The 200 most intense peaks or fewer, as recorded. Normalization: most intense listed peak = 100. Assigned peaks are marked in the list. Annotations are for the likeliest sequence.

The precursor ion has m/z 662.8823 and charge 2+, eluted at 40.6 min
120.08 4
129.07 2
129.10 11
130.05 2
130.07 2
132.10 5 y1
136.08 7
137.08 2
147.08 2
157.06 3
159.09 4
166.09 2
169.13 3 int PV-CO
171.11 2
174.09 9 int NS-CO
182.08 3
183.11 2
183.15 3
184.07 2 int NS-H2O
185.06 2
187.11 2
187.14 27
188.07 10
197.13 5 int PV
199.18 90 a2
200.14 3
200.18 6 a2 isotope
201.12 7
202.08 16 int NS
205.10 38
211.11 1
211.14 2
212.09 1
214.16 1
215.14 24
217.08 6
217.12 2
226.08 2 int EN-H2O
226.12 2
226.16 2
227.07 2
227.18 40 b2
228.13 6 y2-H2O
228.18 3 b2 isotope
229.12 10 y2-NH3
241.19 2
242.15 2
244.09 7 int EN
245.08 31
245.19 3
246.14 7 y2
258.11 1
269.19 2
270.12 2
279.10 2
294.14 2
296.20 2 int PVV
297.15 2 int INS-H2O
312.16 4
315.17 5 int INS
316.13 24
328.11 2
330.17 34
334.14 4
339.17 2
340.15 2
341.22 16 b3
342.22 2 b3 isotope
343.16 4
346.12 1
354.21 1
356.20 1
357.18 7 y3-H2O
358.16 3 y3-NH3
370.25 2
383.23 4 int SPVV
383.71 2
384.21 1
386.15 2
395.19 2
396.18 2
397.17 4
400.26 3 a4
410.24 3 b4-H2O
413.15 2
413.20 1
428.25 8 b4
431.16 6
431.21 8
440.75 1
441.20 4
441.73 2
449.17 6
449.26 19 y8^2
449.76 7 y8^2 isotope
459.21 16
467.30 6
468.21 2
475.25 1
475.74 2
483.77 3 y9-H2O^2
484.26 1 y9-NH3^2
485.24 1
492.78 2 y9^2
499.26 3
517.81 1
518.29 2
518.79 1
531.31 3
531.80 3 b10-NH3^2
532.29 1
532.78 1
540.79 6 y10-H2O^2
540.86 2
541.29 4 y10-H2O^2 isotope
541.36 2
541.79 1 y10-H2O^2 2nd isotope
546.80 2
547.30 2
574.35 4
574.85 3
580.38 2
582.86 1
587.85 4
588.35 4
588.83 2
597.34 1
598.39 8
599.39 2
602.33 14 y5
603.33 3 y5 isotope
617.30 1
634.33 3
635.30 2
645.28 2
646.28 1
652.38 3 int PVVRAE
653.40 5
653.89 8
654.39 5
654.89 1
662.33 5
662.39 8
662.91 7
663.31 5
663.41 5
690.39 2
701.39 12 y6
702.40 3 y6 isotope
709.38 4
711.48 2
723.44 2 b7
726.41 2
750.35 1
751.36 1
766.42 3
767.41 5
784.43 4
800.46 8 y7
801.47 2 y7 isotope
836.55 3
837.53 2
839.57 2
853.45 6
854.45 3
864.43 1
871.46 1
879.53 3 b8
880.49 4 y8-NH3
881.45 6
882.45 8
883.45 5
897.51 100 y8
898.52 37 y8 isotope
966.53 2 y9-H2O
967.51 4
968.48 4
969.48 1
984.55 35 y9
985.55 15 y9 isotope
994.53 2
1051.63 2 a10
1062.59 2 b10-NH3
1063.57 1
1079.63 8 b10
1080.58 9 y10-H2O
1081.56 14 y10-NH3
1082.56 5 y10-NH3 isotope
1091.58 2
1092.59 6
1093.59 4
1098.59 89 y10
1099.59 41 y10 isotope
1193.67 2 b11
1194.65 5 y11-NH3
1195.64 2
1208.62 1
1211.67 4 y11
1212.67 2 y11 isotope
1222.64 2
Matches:
1. LINSPVVRAENL | 0.99
Modifications: none
Chemical formula: C58H101N17O18
Calculated monoisotopic mass: 1323.7510 Da
Precursor error: -0.8 ppm
Explained intensity: 56%
Bond coverage: 10 of 11
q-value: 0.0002
From protein: Isoleucine--tRNA ligase, cytoplasmic (IARS1, P41252)
Residues: 627-638
Taxon: Homo sapiens
Residues whose order the peaks leave open: A9-E10

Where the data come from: This sample is of Homo sapiens origin. Recorded for this sample: strain: HEK 293T; extract: chymotrypsin digest. Cleavage enzyme: chymotrypsin. Recorded with HCD fragmentation (instrument: Q Exactive).